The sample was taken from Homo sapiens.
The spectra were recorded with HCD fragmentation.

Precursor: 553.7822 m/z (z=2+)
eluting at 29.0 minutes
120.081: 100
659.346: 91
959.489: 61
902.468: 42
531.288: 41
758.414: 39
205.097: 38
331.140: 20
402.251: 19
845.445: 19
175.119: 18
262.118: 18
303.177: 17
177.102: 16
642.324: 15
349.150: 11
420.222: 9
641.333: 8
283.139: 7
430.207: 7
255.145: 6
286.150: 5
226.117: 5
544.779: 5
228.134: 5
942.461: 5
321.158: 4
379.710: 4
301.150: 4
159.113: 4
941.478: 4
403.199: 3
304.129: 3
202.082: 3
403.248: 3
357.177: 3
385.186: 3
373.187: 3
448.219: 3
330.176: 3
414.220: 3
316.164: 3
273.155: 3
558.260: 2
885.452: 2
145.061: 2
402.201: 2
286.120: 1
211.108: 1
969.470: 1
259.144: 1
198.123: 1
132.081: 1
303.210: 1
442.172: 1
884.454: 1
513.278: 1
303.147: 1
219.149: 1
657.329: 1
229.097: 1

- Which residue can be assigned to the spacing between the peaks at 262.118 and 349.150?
  Taking the difference yields 87.032, in agreement with serine (S), residue mass 87.032.

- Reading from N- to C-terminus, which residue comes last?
  Arginine [R].

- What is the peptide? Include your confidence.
  1. FGGSVQEVQR, high, 99%

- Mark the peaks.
  m/z 120.081: immonium F
m/z 145.061: int. GS
m/z 175.119: y_1
m/z 177.102: a_2
m/z 202.082: int. GGS
m/z 205.097: b_2
m/z 228.134: int. VQ
m/z 262.118: b_3
m/z 286.150: y_2-NH3
m/z 301.150: int. GGSV
m/z 303.177: y_2
m/z 321.158: a_4
m/z 330.176: y_5++
m/z 331.140: b_4-H2O
m/z 349.150: b_4
m/z 357.177: int. VQE
m/z 379.710: y_6++
m/z 414.220: y_7-H2O++
m/z 420.222: a_5
m/z 430.207: b_5-H2O
m/z 448.219: b_5
m/z 513.278: y_4-H2O
m/z 531.288: y_4
m/z 544.779: parent-H2O++
m/z 558.260: b_6-H2O
m/z 641.333: y_5-H2O
m/z 642.324: y_5-NH3
m/z 659.346: y_5
m/z 758.414: y_6
m/z 845.445: y_7
m/z 884.454: y_8-H2O
m/z 902.468: y_8
m/z 941.478: y_9-H2O
m/z 942.461: y_9-NH3
m/z 959.489: y_9

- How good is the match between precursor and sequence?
  Using the theoretical m/z of 553.7831, one obtains an error of -1.6 ppm.

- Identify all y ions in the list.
  y1, y2, y4, y5, y6, y7, y8 and y9.

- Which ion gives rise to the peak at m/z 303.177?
  Ion: y_2. m/z: 303.177. Corresponds to the last 2 residues (QR), charge 1+.